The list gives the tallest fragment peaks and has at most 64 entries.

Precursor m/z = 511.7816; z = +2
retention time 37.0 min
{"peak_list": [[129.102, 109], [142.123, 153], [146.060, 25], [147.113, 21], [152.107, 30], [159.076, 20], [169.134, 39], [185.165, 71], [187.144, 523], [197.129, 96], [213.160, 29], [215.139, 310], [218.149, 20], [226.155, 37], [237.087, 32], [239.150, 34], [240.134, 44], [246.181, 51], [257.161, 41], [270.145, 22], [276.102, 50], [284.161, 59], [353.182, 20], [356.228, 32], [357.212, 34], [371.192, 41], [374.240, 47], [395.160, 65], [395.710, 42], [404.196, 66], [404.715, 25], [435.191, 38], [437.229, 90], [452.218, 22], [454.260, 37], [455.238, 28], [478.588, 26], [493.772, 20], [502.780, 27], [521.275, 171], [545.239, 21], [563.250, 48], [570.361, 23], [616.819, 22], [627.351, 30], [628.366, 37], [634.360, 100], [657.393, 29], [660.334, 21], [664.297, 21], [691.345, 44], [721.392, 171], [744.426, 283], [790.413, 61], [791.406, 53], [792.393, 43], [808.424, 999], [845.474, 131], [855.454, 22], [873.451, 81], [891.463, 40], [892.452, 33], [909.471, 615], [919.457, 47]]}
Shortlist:
1. ITSSIM[+15.9949]QKV (prob. 99%)
Mods: oxidation on M6 | Elemental formula: C43H79N11O15S | Precursor mass error: +0.8 ppm | Matched intensity: 74% | Bond coverage: 7 of 8 | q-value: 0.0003 | Protein match: Cholesterol transporter ABCA5 (ABCA5, Q8WWZ7) | Position in protein: 87-95
Peak labels: y2+ at 246.181, y3+ at 374.240, y4+ at 521.275, y5+ at 634.360, y6+ at 721.392, y7+ at 808.424, y7++ at 404.715, y8+ at 909.471, y8++ at 455.238, b2+ at 215.139, y3-H2O+ at 356.228, y3-NH3+ at 357.212, y5-CH4SO+ at 570.361, y6-CH4SO+ at 657.393, y7-CH4SO+ at 744.426, y7-H2O+ at 790.413, y7-H2O++ at 395.710, y8-CH4SO+ at 845.474, y8-H2O+ at 891.463, y8-NH3+ at 892.452, b2-H2O+ at 197.129, b3-H2O+ at 284.161, b4-H2O+ at 371.192, a2+ at 187.144, prec-H2O++ at 502.780, int QK at 257.161, int M[+15.9949]Q at 276.102, int M[+15.9949]QK at 404.196, int SSIM[+15.9949] at 435.191

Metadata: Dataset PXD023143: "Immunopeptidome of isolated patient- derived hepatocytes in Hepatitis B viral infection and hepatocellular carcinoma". Origin (species): Homo sapiens. Sample conditions: extract: HLA-I bound peptides (immunoprecipitation). No protease was used to prepare these peptides. Mass spectrometer Orbitrap Fusion Lumos, fragmentation HCD.